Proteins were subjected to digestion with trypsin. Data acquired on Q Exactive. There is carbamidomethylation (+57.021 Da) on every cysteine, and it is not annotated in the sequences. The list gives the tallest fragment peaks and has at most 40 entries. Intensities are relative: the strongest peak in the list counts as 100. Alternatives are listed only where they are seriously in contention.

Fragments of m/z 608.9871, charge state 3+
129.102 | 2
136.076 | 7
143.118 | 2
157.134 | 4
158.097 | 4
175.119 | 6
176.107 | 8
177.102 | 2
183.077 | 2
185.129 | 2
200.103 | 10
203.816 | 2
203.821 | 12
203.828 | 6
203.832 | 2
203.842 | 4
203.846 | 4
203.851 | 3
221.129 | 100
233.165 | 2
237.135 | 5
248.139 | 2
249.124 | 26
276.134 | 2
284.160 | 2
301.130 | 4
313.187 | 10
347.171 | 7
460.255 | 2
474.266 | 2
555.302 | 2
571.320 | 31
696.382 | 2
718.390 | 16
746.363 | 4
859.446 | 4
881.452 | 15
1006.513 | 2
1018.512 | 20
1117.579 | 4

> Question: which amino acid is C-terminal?
R, arginine.

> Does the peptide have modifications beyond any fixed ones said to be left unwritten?
The answer is no.

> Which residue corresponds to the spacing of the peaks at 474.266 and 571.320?
Here the gap is 97.054, a match for proline (P) with its residue mass of 97.053.

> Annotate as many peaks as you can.
- y1 +R, 175.12
- y4 +PTT, 474.27
- y5 +P, 571.32
- y6 +F, 718.39
- y7 +Y, 881.45
- y8 +H, 1018.51
- y9 +V, 1117.58
- b2 +TF, 249.12
- a2, 221.13
- LA-CO internal, 157.13
- LA internal, 185.13
- AQ internal, 200.10
- VH internal, 237.14
- QF-CO internal, 248.14
- QF internal, 276.13
- HY internal, 301.13
- LAQ internal, 313.19
- AQF internal, 347.17
- FLAQ internal, 460.26
- Y immonium, 136.08

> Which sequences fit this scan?
1. TFLAQFVHYFPPTTR (high, 99%)

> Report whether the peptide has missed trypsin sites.
No site was missed.

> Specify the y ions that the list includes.
y1, y4, y5, y6, y7, y8 and y9.